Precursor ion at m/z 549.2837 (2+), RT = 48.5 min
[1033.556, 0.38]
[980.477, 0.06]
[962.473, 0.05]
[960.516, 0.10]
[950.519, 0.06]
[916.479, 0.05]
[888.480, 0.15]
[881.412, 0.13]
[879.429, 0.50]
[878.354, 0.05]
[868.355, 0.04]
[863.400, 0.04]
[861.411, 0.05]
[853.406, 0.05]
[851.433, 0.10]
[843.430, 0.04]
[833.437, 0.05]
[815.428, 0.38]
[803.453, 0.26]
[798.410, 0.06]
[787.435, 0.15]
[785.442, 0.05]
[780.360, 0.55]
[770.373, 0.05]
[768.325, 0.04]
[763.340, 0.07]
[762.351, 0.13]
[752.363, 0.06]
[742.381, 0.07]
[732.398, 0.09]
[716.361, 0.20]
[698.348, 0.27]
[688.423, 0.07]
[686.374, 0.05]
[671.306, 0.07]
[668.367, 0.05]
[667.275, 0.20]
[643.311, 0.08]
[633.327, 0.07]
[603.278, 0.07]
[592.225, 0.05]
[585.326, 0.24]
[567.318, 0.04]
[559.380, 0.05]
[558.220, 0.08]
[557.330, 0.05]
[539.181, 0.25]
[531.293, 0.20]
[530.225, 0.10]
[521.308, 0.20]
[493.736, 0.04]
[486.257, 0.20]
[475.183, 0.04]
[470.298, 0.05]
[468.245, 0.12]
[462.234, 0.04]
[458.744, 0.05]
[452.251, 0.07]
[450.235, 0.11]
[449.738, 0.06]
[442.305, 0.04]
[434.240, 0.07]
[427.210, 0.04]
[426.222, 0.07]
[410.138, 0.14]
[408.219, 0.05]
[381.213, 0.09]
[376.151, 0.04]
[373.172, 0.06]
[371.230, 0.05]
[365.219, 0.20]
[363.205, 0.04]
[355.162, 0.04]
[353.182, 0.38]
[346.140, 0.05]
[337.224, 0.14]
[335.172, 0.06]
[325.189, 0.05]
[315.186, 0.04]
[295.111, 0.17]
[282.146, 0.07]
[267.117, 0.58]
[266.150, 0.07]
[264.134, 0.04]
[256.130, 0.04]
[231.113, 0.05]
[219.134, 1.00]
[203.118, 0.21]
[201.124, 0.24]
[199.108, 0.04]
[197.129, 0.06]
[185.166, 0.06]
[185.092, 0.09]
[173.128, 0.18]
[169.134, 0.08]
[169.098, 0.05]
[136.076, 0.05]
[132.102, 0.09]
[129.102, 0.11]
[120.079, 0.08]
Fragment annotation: y2 +TV (219.134), y5 +KLV (559.380), y6 +E (688.423), y7 +D (803.453), y8 +F (950.519), b2 +M(ox)F (295.111), b3 +D (410.138), b4 +E (539.181), b5 +K (667.275), b6 +L (780.360), b7 +V (879.429), b8 +T (980.477), y2-H2O (201.124), y7-H2O (785.442), b2-CH4SO (231.113), b3-CH4SO (346.140), b4-CH4SO (475.183), b5-CH4SO (603.278), b6-CH4SO (716.361), b6-H2O (762.351), b6-NH3 (763.340), b7-CH4SO (815.428), b7-H2O (861.411), b8-CH4SO (916.479), b8-H2O (962.473), a2 (267.117), a6 (752.363), a7 (851.433), DEK-H2O internal (355.162), EKL internal (371.230), DEK internal (373.172), KLVT internal (442.305), EKLV internal (470.298), DEKL internal (486.257), imm F (120.079)
Hits:
* M(ox)FDEKLVTV (prob. 99%)
Modified residues: oxidation on M1; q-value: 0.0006; Protein: Serine/threonine-protein phosphatase 6 catalytic subunit (PPP6C, O00743); Residues: 247-255; Protein's organism: Homo sapiens; Measured neutral mass: 1096.553 Da; Residues whose order the peaks leave open: none

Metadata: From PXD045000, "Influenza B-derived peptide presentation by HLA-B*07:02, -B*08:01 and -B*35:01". Sample source (organism): Homo sapiens. Experimental condition: strain: C1R.B*35:01; material: B-lymphoblastoid cells; genotype: transfected with HLA-B*35:01; treatment: uninfected; extract: HLA class I peptides immunopurified with W6/32 antibody; fraction: pool 3. Note that the peptides were measured with no protease digestion. The peptides were measured on Q Exactive.